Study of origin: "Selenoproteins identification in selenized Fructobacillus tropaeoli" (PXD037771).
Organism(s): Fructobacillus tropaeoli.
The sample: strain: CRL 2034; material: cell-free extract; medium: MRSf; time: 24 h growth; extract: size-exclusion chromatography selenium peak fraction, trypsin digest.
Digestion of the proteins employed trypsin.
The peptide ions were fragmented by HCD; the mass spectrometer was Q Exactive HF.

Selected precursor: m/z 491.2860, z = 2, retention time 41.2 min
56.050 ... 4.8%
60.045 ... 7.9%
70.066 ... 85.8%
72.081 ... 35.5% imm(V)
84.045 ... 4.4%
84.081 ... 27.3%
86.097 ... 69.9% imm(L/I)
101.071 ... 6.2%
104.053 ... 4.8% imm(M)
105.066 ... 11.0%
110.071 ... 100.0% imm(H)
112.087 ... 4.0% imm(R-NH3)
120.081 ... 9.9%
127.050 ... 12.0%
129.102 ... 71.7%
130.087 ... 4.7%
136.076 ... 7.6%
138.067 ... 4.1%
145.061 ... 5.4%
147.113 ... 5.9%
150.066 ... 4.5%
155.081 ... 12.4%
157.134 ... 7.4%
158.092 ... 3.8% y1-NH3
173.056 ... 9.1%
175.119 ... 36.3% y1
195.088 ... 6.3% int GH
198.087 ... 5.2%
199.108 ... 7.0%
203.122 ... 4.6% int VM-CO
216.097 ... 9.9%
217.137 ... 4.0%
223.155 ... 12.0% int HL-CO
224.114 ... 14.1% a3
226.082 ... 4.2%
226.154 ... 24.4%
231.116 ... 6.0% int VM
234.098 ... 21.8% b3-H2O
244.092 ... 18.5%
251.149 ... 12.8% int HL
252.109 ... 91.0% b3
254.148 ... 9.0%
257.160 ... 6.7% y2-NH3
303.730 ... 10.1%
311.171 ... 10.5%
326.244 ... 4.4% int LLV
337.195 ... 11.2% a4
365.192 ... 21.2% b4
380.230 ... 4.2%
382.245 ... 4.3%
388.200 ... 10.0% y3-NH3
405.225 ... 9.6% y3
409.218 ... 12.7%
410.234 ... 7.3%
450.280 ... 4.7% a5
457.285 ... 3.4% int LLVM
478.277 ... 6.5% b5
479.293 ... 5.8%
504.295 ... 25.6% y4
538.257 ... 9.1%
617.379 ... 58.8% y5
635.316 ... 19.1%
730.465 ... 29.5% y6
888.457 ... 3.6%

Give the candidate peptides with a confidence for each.
  GGHLLVMVR (confidence 99%)
Probable second peptide in the scan: GDAIPKPGVPESFR, 3+, precursor 490.60. Ions: 173.06 -> b2, 244.09 -> b3, 409.22 -> y3, 635.32 -> y5, 888.46 -> y8